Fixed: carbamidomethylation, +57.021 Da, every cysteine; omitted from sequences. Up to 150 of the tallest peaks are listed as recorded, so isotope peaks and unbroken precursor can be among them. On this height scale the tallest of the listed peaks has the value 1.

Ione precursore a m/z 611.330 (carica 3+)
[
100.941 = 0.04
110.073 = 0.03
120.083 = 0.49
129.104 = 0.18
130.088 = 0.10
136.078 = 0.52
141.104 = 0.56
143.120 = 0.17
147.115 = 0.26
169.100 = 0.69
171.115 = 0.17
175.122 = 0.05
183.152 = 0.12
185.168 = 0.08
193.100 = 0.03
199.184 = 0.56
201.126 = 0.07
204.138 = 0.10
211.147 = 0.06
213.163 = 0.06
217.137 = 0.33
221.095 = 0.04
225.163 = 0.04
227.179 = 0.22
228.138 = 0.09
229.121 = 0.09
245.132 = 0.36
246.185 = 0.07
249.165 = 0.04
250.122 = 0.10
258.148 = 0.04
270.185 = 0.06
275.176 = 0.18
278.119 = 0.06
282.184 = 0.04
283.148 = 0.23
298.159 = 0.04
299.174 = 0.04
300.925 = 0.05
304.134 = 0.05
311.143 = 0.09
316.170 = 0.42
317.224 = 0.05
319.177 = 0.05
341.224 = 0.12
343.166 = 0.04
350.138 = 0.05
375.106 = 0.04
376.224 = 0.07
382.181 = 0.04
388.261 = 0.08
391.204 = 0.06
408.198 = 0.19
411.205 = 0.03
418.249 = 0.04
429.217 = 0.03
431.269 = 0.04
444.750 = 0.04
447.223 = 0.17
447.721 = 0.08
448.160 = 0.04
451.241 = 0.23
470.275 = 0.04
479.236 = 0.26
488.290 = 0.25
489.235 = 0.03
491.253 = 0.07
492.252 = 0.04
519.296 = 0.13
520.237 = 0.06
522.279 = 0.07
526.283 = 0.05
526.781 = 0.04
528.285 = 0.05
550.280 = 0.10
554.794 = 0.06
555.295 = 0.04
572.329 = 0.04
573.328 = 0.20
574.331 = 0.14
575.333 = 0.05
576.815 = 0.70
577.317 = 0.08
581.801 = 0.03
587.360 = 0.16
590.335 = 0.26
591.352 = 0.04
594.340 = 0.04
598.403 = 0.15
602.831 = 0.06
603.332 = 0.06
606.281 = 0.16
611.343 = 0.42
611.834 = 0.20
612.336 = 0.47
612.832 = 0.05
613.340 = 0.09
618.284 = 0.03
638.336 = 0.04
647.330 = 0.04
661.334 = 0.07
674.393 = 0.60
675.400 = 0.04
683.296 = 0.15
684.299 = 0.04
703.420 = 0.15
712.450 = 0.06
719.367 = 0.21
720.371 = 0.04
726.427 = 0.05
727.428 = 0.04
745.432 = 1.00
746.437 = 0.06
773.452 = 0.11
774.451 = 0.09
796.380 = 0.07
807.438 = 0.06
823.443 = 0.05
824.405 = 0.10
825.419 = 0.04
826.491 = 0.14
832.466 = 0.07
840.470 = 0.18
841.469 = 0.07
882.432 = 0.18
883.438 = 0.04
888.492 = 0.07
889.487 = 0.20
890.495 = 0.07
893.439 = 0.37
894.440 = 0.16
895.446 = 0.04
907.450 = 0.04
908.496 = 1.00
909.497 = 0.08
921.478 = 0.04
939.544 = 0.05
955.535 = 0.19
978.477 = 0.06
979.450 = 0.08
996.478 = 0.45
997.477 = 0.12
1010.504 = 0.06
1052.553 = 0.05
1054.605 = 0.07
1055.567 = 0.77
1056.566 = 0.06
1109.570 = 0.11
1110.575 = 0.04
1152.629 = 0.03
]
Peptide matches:
- KQLQDLNVPIYDEEK: 0.90
Bonds covered: 7 of 14
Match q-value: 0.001
Measured neutral mass: 1830.968 Da
Peaks accounted for:
147.12 → y1
520.24 → y4
683.30 → y5
796.38 → y6
893.44 → y7
447.22 → y7++
726.43 → b6
840.47 → b7
939.54 → b8
470.28 → b8++
129.10 → y1-H2O
130.09 → y1-NH3
258.15 → y2-H2O
120.08 → b2-H2O++
823.44 → b7-NH3
136.08 → immonium Y
447.72 → y7++ isotope
684.30 → y5 isotope
727.43 → b6 isotope
841.47 → b7 isotope
894.44 → y7 isotope
895.45 → y7 2nd isotope
Looks chimeric with: LGYGEIATVSGR (2+, m/z 611.83): b2 171.12, y1 175.12, y3 319.18, b4 391.20, y4 418.25, y5 519.30, y6 590.34, y7 703.42, y8 832.47, y9 889.49, y10 1052.55, y11 1109.57

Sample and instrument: Recorded for this sample: material: bacterial cells; medium: meat simulation medium; time: exponential growth phase. Digestion protease: trypsin. MS instrument: Q Exactive HF-X | fragmentation: HCD.